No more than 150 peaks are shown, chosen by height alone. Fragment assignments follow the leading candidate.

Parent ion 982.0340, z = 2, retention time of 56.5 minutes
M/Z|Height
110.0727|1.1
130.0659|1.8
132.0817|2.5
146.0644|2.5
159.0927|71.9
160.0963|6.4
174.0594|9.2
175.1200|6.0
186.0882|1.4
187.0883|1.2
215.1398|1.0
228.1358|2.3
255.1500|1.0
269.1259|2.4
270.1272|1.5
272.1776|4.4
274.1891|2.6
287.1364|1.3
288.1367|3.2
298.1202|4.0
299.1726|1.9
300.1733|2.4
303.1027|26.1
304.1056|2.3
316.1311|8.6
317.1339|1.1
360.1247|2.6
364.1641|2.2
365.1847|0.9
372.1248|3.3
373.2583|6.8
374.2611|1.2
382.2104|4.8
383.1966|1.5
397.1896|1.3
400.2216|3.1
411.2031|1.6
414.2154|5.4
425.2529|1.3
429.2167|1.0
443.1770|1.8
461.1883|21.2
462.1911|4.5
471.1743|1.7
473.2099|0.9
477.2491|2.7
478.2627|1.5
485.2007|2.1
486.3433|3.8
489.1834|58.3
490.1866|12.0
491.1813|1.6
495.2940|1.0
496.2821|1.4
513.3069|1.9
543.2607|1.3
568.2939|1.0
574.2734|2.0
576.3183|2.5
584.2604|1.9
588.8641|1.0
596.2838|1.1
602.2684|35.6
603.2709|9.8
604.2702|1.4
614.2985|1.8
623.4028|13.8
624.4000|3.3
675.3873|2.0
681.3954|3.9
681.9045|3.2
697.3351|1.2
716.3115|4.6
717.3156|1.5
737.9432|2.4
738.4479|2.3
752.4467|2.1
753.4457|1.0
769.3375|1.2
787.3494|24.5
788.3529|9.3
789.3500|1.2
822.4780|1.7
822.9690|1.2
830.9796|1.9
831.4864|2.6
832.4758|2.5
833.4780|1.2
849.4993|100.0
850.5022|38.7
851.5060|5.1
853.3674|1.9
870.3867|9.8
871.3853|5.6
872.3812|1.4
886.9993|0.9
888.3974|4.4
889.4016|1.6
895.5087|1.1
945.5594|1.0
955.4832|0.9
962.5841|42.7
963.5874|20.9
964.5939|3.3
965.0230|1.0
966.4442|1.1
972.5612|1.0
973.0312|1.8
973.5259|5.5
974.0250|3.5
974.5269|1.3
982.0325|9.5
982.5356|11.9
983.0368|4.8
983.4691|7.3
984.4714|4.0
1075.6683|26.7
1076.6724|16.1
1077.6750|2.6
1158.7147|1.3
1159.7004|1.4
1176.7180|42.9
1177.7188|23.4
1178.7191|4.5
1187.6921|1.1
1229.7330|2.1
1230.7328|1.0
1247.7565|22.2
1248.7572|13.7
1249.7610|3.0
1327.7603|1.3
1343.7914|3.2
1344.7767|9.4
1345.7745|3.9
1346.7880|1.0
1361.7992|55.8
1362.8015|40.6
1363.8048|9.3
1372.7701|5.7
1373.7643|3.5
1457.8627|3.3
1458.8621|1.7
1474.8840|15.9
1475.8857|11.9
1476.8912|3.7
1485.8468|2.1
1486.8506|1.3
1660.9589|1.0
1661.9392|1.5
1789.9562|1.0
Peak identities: y1 (175.1200), y2 (274.1891), y3 (373.2583), y4 (486.3433), y5 (623.4028), y6 (752.4467), y7 (849.4993), y8 (962.5841), y9 (1075.6683), y10 (1176.7180), y10^2 (588.8641), y11 (1247.7565), y12 (1361.7992), y13 (1474.8840), y13^2 (737.9432), y14 (1660.9589), y14^2 (830.9796), y15^2 (895.5087), b1 (174.0594), b2 (303.1027), b3 (489.1834), b4 (602.2684), b5 (716.3115), b6 (787.3494), b7 (888.3974), y7-H2O (831.4864), y7-NH3 (832.4758), y8-NH3 (945.5594), y10-H2O (1158.7147), y10-NH3 (1159.7004), y11-H2O (1229.7330), y12-H2O (1343.7914), y12-NH3 (1344.7767), y13-NH3 (1457.8627), y14-NH3^2 (822.4780), y15-NH3^2 (886.9993), b3-H2O (471.1743), b4-H2O (584.2604), b6-H2O (769.3375), b7-H2O (870.3867), a1 (146.0644), a3 (461.1883), a4 (574.2734), precursor-H2O^2 (973.0312), precursor-NH3^2 (973.5259), precursor^2 (982.0325), internal NA (186.0882), internal TL (215.1398), internal IN (228.1358), internal NAT-H2O (269.1259), internal WI-CO (272.1776), internal NAT (287.1364), internal EW-CO (288.1367), internal EW-H2O (298.1202), internal INA (299.1726), internal WI (300.1733), internal EW (316.1311), internal PEH (364.1641), internal INAT (400.2216), internal EWI-H2O (411.2031), internal WIN (414.2154), internal EWI (429.2167), internal LPEH (477.2491), internal EWIN (543.2607), internal PEHIV (576.3183), internal PEHIVV (675.3873), H immonium (110.0727), W immonium (159.0927), W immonium isotope (160.0963), b2 isotope (304.1056), internal EW isotope (317.1339), y3 isotope (374.2611), a3 isotope (462.1911), b3 isotope (490.1866), b4 isotope (603.2709), b4 2nd isotope (604.2702), b5 isotope (717.3156), y13^2 isotope (738.4479), y6 isotope (753.4457), b6 isotope (788.3529), b6 2nd isotope (789.3500), y7-NH3 isotope (833.4780), y7 isotope (850.5022), y7 2nd isotope (851.5060), b7-H2O isotope (871.3853), b7-H2O 2nd isotope (872.3812), b7 isotope (889.4016), y8 isotope (963.5874), y8 2nd isotope (964.5939), precursor-NH3^2 isotope (974.0250), precursor-NH3^2 2nd isotope (974.5269), precursor^2 isotope (982.5356), precursor^2 2nd isotope (983.0368), y9 isotope (1076.6724), y9 2nd isotope (1077.6750), y10 isotope (1177.7188), y10 2nd isotope (1178.7191), y11-H2O isotope (1230.7328), y11 isotope (1248.7572), y11 2nd isotope (1249.7610), y12-NH3 isotope (1345.7745), y12-NH3 2nd isotope (1346.7880), y12 isotope (1362.8015), y12 2nd isotope (1363.8048), y13-NH3 isotope (1458.8621), y13 isotope (1475.8857), y13 2nd isotope (1476.8912)
Proposed peptide: (ac)-MEWINATLLPEHIVVR, firm
PTMs: acetylation on the N-terminus | Formula: C90H143N23O24S | Error: +7.0 ppm | From protein: Gamma-parvin (PARVG, Q9HBI0) | Protein positions: 51-66 | Organism: Homo sapiens | Order not shown by the fragments: none

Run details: Organism(s): Homo sapiens. How were the ions fragmented? By HCD.